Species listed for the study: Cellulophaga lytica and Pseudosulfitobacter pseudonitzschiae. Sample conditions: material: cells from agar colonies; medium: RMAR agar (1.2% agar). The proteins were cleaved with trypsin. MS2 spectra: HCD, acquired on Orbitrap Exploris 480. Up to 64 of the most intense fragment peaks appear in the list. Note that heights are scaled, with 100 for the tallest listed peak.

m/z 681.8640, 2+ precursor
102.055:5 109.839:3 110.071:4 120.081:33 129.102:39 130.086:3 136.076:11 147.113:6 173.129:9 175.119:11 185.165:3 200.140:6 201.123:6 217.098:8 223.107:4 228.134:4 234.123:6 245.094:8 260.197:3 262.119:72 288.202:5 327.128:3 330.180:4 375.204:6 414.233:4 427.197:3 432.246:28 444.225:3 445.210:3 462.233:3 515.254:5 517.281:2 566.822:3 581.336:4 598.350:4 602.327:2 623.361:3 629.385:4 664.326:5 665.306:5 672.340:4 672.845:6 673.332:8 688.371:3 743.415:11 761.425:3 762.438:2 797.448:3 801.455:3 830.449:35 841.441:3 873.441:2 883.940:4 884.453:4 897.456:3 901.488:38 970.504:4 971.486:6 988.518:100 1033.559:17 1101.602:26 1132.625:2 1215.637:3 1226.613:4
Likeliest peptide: FNISASNNNIIR
Confidence: almost certain
Also possible: n/a
Mods: none; Elemental formula: C58H95N19O19; Error: +6.1 ppm; Intensity explained: 63%; Cleavages seen: 8 of 11; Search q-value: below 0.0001; Protein: Gliding motility protein SprA N-terminal domain-containing protein (Celly_1877, F0RCK3); Species: Cellulophaga lytica
Peak identities:
102.055 5 unassigned
109.839 3 unassigned
110.071 4 unassigned
120.081 33 imm F
129.102 39 unassigned
130.086 3 unassigned
136.076 11 unassigned
147.113 6 unassigned
173.129 9 internal-IS-CO
175.119 11 y1
185.165 3 unassigned
200.140 6 internal-NI-CO
201.123 6 internal-IS
217.098 8 unassigned
223.107 4 unassigned
228.134 4 internal-NI
234.123 6 a2
245.094 8 b2-NH3
260.197 3 unassigned
262.119 72 b2
288.202 5 y2
327.128 3 unassigned
330.180 4 unassigned
375.204 6 b3
414.233 4 unassigned
427.197 3 unassigned
432.246 28 unassigned
444.225 3 b4-H2O
445.210 3 b4-NH3
462.233 3 b4
515.254 5 unassigned
517.281 2 unassigned
566.822 3 unassigned
581.336 4 unassigned
598.350 4 unassigned
602.327 2 unassigned
623.361 3 unassigned
629.385 4 unassigned
664.326 5 unassigned
665.306 5 unassigned
672.340 4 unassigned
672.845 6 unassigned
673.332 8 unassigned
688.371 3 unassigned
743.415 11 y6
761.425 3 unassigned
762.438 2 unassigned
797.448 3 unassigned
801.455 3 unassigned
830.449 35 y7
841.441 3 unassigned
873.441 2 unassigned
883.940 4 unassigned
884.453 4 y8-NH3
897.456 3 unassigned
901.488 38 y8
970.504 4 y9-H2O
971.486 6 y9-NH3
988.518 100 y9
1033.559 17 unassigned
1101.602 26 y10
1132.625 2 unassigned
1215.637 3 y11
1226.613 4 unassigned